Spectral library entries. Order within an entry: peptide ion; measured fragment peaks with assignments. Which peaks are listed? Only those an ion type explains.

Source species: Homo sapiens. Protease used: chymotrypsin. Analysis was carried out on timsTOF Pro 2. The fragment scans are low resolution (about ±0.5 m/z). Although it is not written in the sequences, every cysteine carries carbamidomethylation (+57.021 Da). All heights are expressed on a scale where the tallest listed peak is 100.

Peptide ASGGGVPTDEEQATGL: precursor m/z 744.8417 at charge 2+
290.2 14 y3
312.2 7 b5-H2O
313.2 14 b5-NH3
330.2 18 b5
361.2 6 y4
401.2 53 a6
411.2 20 b6-H2O
429.2 90 b6
430.2 25 b6 isotope
489.3 8 y5
600.3 7 y6-H2O
618.3 9 y6
627.3 13 b8
628.3 5 b8 isotope
742.3 11 b9
871.4 11 b10
1000.4 8 b11
1042.5 13 y10-H2O
1060.5 100 y10
1061.5 50 y10 isotope
1128.5 5 b12
1199.5 6 b13
Confidence: 99%

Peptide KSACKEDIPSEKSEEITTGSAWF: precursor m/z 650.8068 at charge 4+
352.2 76 y2
353.2 15 y2 isotope
423.2 13 y3
466.8 11 b8^2
559.0 21 b10^2
668.3 12 y6
686.3 19 b6-H2O
726.7 65 b20^3
750.4 61 b21^3
932.5 10 b8
1089.5 11 b20^2
1116.5 12 b10
1125.0 100 b21^2
Confidence: 99%

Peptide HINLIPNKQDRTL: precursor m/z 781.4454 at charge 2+
251.2 5 b2
365.2 11 b3
389.3 11 y3
450.3 8 a4
478.3 21 b4
591.4 100 b5
592.4 26 b5 isotope
614.3 8 y5-H2O
656.4 30 y11^2 or b11-H2O^2
712.9 11 y12^2
760.4 6 y6
772.4 16 precursor-H2O^2
874.5 5 y7
971.5 79 y8
972.5 40 y8 isotope
1084.6 9 y9
1197.7 10 y10
1311.7 15 y11
Confidence: 99%

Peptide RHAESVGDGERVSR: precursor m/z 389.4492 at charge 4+
247.7 12 b4^2
262.2 4 y2
294.2 20 b2
337.2 10 a3
352.2 41 y6^2
361.2 10 y3
365.2 29 b3
438.2 100 y8^2
466.3 8 a4
487.8 25 y9^2
494.3 45 b4
500.3 20 y4-NH3
517.3 7 y4
522.3 12 y10-H2O^2
531.3 73 y10^2
553.3 18 a5
563.3 8 b5-H2O
581.3 19 b5
582.3 9 b5 isotope
586.8 12 y11-H2O^2
595.8 17 y11^2
686.4 15 y6-NH3
703.4 5 y6
719.3 9 b7-H2O
858.4 24 y8-NH3
859.4 4 y8-NH3 isotope
Confidence: 99%

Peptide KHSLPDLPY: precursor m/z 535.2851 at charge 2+
266.2 2 b2
279.2 51 y2
353.2 5 b3
392.2 4 y3
448.3 7 b4-H2O
466.3 16 b4
467.3 2 b4 isotope
563.4 4 b5
604.3 4 y5
660.4 9 b6-H2O
678.4 25 b6
679.4 8 b6 isotope
763.5 29 a7
773.4 21 b7-H2O
791.4 100 b7
792.5 33 b7 isotope
Confidence: 99%